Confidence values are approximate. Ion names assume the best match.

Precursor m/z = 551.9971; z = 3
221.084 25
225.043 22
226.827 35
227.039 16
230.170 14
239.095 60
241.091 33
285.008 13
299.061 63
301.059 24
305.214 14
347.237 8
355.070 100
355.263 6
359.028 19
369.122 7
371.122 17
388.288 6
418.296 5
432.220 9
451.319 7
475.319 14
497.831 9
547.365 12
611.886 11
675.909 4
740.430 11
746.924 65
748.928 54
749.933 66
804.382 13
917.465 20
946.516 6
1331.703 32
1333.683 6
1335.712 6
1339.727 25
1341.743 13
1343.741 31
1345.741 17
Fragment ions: y8 at 917.47 | tag ion at 305.21 | y7 at 804.38 | b5^2+ at 547.37 | b6^2+ at 611.89 | b8^2+ at 740.43 | y3 at 432.22 | b4^2+ at 497.83 | b7^2+ at 675.91
Leading candidate: (tmtpro)-K(tmtpro)LGSVEQER
Estimated probability: 90%
Other candidates: none in contention
Calculated mass: 1652.9707 Da
Precursor error: -0.7 ppm
Bonds covered: 7 of 8
Species: Bdellovibrio bacteriovorus
Measured neutral mass: 1652.969 Da
Residues the ladder does not order: G3-S4

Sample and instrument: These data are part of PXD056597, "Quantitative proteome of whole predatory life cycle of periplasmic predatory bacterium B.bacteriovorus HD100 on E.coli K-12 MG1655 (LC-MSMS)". Derived from Bdellovibrio bacteriovorus HD100. Sample details: strain: HD100 and K-12 MG1655; material: cell pellet; genotype: wild type; medium: Ca/HEPES buffer. The proteins were cleaved with trypsin. Tandem mass spectra were obtained on Orbitrap Fusion Lumos.